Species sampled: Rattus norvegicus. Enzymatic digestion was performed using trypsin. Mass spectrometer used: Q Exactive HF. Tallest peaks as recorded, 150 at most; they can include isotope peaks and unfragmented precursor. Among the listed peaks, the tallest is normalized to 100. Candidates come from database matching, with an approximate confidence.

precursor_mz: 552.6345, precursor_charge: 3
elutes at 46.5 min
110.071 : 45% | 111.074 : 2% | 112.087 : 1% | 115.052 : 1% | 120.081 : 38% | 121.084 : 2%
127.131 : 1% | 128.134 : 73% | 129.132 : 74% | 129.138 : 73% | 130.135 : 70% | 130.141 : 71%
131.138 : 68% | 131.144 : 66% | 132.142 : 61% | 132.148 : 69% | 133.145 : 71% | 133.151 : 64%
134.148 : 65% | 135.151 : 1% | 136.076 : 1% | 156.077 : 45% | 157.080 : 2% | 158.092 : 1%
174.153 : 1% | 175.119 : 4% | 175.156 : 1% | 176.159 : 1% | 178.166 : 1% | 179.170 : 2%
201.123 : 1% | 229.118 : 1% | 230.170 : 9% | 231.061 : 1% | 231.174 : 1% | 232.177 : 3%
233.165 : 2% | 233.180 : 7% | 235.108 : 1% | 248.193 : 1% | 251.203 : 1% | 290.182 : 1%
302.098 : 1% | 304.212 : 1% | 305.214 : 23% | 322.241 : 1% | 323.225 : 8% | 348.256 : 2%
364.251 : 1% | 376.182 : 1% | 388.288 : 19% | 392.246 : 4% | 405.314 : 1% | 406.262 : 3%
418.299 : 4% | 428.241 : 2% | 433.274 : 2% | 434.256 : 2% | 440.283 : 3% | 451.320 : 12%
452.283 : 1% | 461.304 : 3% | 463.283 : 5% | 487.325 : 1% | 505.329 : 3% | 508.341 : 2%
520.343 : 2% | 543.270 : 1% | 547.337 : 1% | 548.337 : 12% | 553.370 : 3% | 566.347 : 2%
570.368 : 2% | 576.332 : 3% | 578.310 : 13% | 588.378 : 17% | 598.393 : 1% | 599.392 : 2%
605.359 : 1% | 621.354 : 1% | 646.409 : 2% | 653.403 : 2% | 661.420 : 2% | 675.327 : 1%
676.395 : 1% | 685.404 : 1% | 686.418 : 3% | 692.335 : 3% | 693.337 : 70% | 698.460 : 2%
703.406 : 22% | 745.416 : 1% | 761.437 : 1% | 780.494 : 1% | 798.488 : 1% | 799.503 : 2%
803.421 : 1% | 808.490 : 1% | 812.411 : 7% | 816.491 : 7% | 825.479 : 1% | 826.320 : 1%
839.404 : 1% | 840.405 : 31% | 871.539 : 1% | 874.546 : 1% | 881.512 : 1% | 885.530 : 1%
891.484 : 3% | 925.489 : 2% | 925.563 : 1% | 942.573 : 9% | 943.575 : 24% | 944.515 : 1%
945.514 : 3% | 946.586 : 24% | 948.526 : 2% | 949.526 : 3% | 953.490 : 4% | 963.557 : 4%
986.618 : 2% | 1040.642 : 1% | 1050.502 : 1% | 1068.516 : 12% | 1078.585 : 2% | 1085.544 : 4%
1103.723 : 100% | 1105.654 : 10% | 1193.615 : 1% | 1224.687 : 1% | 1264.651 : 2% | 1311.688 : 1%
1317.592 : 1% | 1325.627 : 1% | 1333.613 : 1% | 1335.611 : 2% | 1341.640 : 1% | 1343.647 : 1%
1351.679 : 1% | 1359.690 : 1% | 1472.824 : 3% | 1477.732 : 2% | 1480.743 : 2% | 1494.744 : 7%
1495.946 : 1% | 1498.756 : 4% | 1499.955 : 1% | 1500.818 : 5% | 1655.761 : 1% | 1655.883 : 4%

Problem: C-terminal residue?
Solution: Histidine (H)

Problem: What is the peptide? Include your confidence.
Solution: [TMTpro]-SADDFIDK[TMTpro]H 0.99

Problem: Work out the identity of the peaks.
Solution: 129.132 [tag reporter]; 128.134 [tag reporter]; 129.138 [tag reporter]; 130.141 [tag reporter]; 133.145 [tag reporter]; 130.135 [tag reporter]; 693.337 [b4]; 132.148 [tag reporter]; 131.138 [tag reporter]; 131.144 [tag reporter]; 134.148 [tag reporter]; 133.151 [tag reporter]; 132.142 [tag reporter]; 156.077 [y1]; 110.071 [immonium H]; 120.081 [immonium F]; 840.405 [b5]; 305.214 [intact tag]; 703.406 [y3]; 588.378 [y2]; 578.310 [b3]; 548.337 [int(DK[TMTpro])]; 1068.516 [b7]; 812.411 [a5]; 816.491 [y4]; 463.283 [b2]; 1500.818 [b8]; 392.246 [b1]; 953.490 [b6]; 1655.883 [precursor]; 963.557 [y5]; 1472.824 [a8]; 570.368 [y2-H2O]; 1078.585 [y6]; 661.420 [int(IDK[TMTpro])]; 520.343 [int(DK[TMTpro]-CO)]; 111.074 [immonium H+i]; 121.084 [immonium F+i]; 925.489 [a6]; 1264.651 [y8]; 157.080 [y1+i]; 127.131 [tag reporter]; 229.118 [int(ID)]; 808.490 [int(FIDK[TMTpro])]; 675.327 [b4-H2O]; 302.098 [int(ADD)]; 1193.615 [y7]; 364.251 [a1]; 201.123 [int(ID-CO)]; 231.061 [int(DD)]; 135.151 [tag reporter]; 1050.502 [b7-H2O]

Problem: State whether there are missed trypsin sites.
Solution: It contains 1, located after K8.